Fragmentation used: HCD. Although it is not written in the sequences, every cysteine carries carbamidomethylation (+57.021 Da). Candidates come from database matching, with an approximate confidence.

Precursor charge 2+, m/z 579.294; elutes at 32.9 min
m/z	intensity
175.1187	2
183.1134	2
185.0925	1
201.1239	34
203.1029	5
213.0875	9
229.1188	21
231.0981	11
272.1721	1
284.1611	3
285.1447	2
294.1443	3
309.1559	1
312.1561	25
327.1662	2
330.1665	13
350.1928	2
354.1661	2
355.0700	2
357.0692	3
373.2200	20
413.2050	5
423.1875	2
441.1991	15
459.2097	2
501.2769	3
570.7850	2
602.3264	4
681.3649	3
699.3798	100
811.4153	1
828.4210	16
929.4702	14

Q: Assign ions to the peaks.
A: 175.1187 (y1), 201.1239 (a2), 203.1029 (internal TE-CO), 213.0875 (internal TE-H2O), 229.1188 (b2), 231.0981 (internal TE), 309.1559 (internal PTQ-H2O), 312.1561 (b3-H2O), 327.1662 (internal PTQ), 330.1665 (b3), 350.1928 (y6^2), 373.2200 (y3), 441.1991 (b4-H2O), 459.2097 (b4), 501.2769 (y4), 570.7850 (parent-NH3^2), 602.3264 (y5), 681.3649 (y6-H2O), 699.3798 (y6), 828.4210 (y7), 929.4702 (y8)

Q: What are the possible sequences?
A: {"DLTEPTQPTR": 0.99}

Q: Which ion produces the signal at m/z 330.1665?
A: m/z 330.1665: b3, the first 3 residues (DLT), charge 1+.

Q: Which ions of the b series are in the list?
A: b2, b3 and b4.

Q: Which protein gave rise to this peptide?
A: Ras-related protein Rab-5A (RAB5A, P20339), residues 200 to 209.